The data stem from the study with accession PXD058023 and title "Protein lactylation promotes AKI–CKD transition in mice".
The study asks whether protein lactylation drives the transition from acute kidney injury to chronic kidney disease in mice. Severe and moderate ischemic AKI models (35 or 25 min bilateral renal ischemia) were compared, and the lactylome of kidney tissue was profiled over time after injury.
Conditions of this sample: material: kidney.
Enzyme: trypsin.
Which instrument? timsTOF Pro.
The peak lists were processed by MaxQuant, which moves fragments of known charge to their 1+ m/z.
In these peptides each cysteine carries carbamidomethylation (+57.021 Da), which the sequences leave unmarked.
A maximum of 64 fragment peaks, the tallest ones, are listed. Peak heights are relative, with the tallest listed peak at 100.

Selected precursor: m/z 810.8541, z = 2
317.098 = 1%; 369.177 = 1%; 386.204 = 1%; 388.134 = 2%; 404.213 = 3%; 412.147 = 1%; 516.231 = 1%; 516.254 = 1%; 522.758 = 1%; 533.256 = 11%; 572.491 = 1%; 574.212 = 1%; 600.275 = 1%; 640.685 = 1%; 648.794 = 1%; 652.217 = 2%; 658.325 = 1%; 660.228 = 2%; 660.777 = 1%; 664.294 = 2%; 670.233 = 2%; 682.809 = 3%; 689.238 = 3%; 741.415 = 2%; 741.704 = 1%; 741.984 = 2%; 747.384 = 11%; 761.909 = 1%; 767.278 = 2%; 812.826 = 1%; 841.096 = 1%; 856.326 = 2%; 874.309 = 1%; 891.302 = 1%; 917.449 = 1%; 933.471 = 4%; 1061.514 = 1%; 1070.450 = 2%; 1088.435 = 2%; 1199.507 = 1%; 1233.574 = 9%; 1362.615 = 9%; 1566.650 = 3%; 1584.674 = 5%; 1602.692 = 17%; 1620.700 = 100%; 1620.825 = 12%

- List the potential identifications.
  EEEDGQWK[+86.0368]EEQK [probable, 90%]

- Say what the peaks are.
  y3-H2O	386.20
b3	388.13
y3	404.21
y4-NH3	516.23
y7-NH3(2+)	522.76
y4	533.26
b6-H2O	670.23
y5	747.38
b7	874.31
y6	933.47
y7	1061.51
b8-H2O	1070.45
b8	1088.44
y9	1233.57
y10	1362.62
precursor	1620.70

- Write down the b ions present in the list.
  b3, b7 and b8.

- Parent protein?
  Protein SEC13 homolog (Sec13, Q9D1M0), residues 196 to 207.

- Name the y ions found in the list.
  y3, y4, y5, y6, y7, y9 and y10.